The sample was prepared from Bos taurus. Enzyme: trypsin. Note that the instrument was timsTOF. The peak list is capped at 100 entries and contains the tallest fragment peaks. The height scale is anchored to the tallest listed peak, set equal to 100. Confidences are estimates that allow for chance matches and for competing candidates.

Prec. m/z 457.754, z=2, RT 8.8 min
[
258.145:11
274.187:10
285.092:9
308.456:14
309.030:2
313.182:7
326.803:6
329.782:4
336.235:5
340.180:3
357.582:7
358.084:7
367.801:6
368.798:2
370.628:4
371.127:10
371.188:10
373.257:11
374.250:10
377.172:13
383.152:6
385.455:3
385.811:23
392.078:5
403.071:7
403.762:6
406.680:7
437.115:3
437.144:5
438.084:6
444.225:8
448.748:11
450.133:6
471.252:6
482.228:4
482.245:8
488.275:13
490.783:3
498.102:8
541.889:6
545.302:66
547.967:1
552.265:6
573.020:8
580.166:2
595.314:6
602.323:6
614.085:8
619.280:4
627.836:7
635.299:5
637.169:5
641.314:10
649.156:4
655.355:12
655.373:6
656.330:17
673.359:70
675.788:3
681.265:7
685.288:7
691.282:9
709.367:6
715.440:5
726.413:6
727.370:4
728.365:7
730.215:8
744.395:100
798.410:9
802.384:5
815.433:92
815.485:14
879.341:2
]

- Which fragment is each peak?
  m/z 274.19: y(2)
m/z 373.26: y(3)
m/z 488.28: y(4)
m/z 545.30: y(5)
m/z 673.36: y(6)
m/z 744.40: y(7)
m/z 815.43: y(8)
m/z 641.31: b(7)
m/z 471.25: y(4)-NH3
m/z 655.36: y(6)-H2O
m/z 656.33: y(6)-NH3
m/z 727.37: y(7)-NH3
m/z 798.41: y(8)-NH3
m/z 448.75: precursor-H2O 2+
m/z 371.19: internal GDVV

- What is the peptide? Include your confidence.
    VAAQGDVVR - 99%

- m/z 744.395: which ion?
  That's y(7) at m/z 744.395, in other words the last 7 residues (AQGDVVR), charge 1+.

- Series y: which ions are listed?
  y2, y3, y4, y5, y6, y7 and y8.

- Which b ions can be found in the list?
  b7.

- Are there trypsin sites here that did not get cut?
  Missed cleavages: none.